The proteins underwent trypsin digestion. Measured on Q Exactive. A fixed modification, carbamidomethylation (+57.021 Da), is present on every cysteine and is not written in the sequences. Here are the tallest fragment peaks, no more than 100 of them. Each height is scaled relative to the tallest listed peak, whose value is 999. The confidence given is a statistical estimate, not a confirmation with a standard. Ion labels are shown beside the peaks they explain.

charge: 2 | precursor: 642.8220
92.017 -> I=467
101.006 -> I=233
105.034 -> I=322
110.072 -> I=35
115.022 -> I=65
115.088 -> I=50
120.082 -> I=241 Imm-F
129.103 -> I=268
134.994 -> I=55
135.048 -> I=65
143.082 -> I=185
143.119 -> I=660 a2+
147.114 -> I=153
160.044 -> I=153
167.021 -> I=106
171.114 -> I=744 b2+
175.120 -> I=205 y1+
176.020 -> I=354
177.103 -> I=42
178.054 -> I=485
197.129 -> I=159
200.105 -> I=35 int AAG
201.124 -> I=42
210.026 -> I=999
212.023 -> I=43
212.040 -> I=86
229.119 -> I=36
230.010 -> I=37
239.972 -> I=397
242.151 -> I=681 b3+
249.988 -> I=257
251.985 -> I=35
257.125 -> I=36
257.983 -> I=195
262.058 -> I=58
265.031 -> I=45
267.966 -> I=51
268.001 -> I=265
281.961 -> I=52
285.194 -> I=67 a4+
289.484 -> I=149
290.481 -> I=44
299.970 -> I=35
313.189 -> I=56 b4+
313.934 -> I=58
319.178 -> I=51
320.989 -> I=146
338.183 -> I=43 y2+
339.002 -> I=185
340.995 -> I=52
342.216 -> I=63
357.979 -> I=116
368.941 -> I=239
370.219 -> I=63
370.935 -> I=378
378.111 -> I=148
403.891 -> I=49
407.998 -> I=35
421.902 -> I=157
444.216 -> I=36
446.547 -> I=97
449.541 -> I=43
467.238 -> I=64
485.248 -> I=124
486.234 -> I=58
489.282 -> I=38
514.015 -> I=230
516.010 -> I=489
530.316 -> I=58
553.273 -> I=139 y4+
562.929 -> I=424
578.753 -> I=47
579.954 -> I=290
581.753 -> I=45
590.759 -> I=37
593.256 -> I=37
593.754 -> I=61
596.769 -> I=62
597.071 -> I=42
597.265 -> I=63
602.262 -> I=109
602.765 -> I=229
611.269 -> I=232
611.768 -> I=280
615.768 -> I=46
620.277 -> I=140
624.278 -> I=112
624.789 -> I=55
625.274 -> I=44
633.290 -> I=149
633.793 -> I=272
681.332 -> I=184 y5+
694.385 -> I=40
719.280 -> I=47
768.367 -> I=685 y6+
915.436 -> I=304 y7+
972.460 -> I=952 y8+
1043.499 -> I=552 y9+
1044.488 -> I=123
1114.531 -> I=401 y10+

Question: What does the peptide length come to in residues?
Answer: 12 residues.

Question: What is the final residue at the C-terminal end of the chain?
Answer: R = arginine.

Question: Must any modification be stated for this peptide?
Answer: None.

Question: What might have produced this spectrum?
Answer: GIAAGFSQNTYR (prob. 0.99)

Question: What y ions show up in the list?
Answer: y1, y2, y4, y5, y6, y7, y8, y9 and y10.

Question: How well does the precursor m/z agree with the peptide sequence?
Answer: Using the theoretical m/z of 642.8202, one obtains an error of +2.8 ppm.

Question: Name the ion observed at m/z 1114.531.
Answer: m/z 1114.531 = y10+; the last 10 residues (AAGFSQNTYR), charge 1+.

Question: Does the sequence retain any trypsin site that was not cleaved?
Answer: Count: 0.